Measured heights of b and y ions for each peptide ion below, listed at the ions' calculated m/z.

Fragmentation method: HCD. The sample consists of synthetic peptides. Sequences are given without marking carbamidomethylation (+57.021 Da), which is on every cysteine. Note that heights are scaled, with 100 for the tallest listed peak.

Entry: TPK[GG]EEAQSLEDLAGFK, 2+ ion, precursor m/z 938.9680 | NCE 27
147.113 12% = y1
199.108 9% = b2
294.181 11% = y2
351.203 33% = y3
422.240 20% = y4
441.246 48% = b3
535.324 21% = y5
570.288 26% = b4
650.351 12% = y6
671.810 4% = b11^2
699.331 24% = b5
770.368 19% = b6
779.393 21% = y7
792.381 5% = b14^2
839.918 67% = y14^2
888.444 100% = y15^2
892.477 12% = y8
898.427 19% = b7
979.509 46% = y9
1098.543 8% = b9
1107.568 26% = y10
1178.605 37% = y11
1307.648 43% = y12
1342.612 8% = b11
1436.690 41% = y13
1455.696 6% = b12
1526.733 8% = b13
1678.828 8% = y14

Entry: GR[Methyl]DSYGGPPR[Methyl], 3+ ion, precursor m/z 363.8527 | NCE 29
189.135 28% = y1
192.124 45% = y3^2
220.634 4% = y4^2
228.146 3% = b2
286.187 73% = y2
343.172 13% = b3
383.240 54% = y3
430.204 49% = b4
440.262 40% = y4
497.283 100% = y5
593.268 11% = b5
650.289 8% = b6
707.311 17% = b7

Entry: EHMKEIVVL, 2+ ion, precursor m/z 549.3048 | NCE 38
132.102 35% = y1
231.170 50% = y2
267.109 100% = b2
328.147 4% = b5^2
384.689 8% = b6^2
398.149 66% = b3
434.223 4% = b7^2
526.244 17% = b4
655.287 45% = b5
768.371 47% = b6
867.439 31% = b7
966.508 2% = b8

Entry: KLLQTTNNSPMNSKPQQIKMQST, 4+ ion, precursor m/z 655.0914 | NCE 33
104.052 3% = Imm-M
120.066 11% = y1
207.098 3% = y2
242.186 8% = b2
335.156 5% = y3
355.270 12% = b3
457.259 11% = b8^2
483.329 10% = b4
500.775 21% = b9^2
519.940 7% = b14^3
530.776 6% = y9^2
539.941 34% = y14^3
568.952 3% = y15^3
584.377 8% = b5
594.292 15% = y5
638.340 10% = y11^2
685.424 8% = b6
695.361 36% = y12^2
707.376 7% = y6
760.882 27% = y13^2
779.406 15% = b14^2
799.467 23% = b7
809.408 100% = y14^2
835.434 7% = y7
852.924 8% = y15^2
913.510 18% = b8
1000.542 9% = b9
1060.546 33% = y9

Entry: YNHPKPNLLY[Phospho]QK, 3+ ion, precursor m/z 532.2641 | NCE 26
147.113 11% = y1
278.114 14% = b2
372.688 1% = y5^2
415.172 30% = b3
478.236 22% = y7^2
482.754 5% = b8^2
518.201 12% = y3
539.296 2% = b9^2
542.284 3% = y8^2
590.810 100% = y9^2
631.285 14% = y4
640.320 2% = b5
659.339 60% = y10^2
660.810 8% = b10^2
716.361 7% = y11^2
724.840 5% = b11^2
744.369 4% = y5
955.465 18% = y7
1083.560 3% = y8

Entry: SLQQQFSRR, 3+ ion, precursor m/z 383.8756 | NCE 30
175.119 23% = y1
201.123 12% = b2
283.164 3% = y4^2
347.193 4% = y5^2
411.222 32% = y6^2
418.252 2% = y3
475.252 100% = y7^2
531.794 11% = y8^2
565.320 1% = y4
693.379 2% = y5

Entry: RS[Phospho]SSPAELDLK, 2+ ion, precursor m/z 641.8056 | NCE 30
147.113 47% = y1
260.197 100% = y2
324.107 12% = b2
375.224 17% = y3
398.155 5% = b7^2
454.697 6% = b8^2
488.308 18% = y4
498.171 12% = b4
512.211 4% = b9^2
617.350 5% = y5
666.261 12% = b6
785.440 13% = y7
795.303 28% = b7
872.472 4% = y8
908.387 18% = b8
959.504 14% = y9
1023.414 78% = b9
1136.498 23% = b10

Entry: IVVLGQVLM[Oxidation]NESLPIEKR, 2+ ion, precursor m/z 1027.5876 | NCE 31
175.119 57% = y1
213.160 73% = b2
303.214 25% = y2
312.228 57% = b3
425.312 7% = b4
432.257 22% = y3
482.334 7% = b5
610.392 32% = b6
642.393 100% = y5
673.361 8% = y11^2
709.461 23% = b7
722.895 7% = y12^2
755.477 16% = y6
786.924 6% = y13^2
815.435 31% = y14^2
822.545 6% = b8
842.509 28% = y7
871.977 43% = y15^2
971.552 19% = y8
1085.595 31% = y9
1212.666 10% = b11
1232.630 36% = y10
1345.714 56% = y11
1412.782 5% = b13
1444.783 23% = y12
1572.841 9% = y13
1629.863 42% = y14
1742.947 12% = y15

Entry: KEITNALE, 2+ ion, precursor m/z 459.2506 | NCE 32
148.060 94% = y1
258.145 6% = b2
261.145 25% = y2
329.182 10% = b6^2
371.229 16% = b3
472.277 7% = b4
586.320 38% = b5
657.357 100% = b6
770.441 17% = b7

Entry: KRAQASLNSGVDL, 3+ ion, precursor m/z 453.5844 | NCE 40
132.102 100% = y1
247.129 79% = y2
278.172 1% = b5^2
285.203 3% = b2
321.688 10% = b6^2
356.240 2% = b3
378.230 11% = b7^2
435.251 15% = b8^2
478.767 4% = b9^2
484.299 10% = b4
490.251 4% = y5
507.278 8% = b10^2
555.336 11% = b5
642.368 17% = b6
755.452 15% = b7
869.495 14% = b8
956.527 2% = b9
1013.549 19% = b10

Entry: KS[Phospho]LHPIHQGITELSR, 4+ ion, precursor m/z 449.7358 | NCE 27
175.119 10% = y1
188.121 2% = y3^2
262.151 17% = y2
273.625 6% = b4^2
303.166 12% = y5^2
341.171 8% = b8^3
360.178 20% = b9^3
375.235 53% = y3
397.873 3% = b10^3
417.567 3% = y11^3
431.555 3% = b11^3
447.223 11% = b7^2
474.569 2% = b12^3
504.278 46% = y4
511.253 2% = b8^2
520.778 2% = y9^2
539.763 26% = b9^2
546.244 5% = b4
596.305 6% = b10^2
605.325 100% = y5
625.846 6% = y11^2
718.409 5% = y6
775.431 8% = y7
903.489 2% = y8

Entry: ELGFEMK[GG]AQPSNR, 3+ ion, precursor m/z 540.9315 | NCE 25
175.119 2% = y1
237.127 14% = y4^2
243.134 5% = b2
289.162 1% = y2
300.155 1% = b3
376.194 5% = y3
457.744 6% = y7^2
473.247 100% = y4
523.264 8% = y8^2
574.774 1% = b9^2
587.785 5% = y9^2
601.305 13% = y5
661.320 4% = y10^2
672.342 13% = y6
689.830 21% = y11^2
707.307 5% = b6
746.372 1% = y12^2
914.480 2% = y7
1020.482 2% = b8
1045.521 1% = y8

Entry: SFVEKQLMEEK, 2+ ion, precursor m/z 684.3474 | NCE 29
147.113 16% = y1
235.108 100% = b2
334.176 23% = b3
453.242 2% = y7^2
463.219 9% = b4
517.763 6% = y8^2
567.297 38% = y9^2
640.831 9% = y10^2
905.476 28% = y7
1034.519 61% = y8
1133.587 37% = y9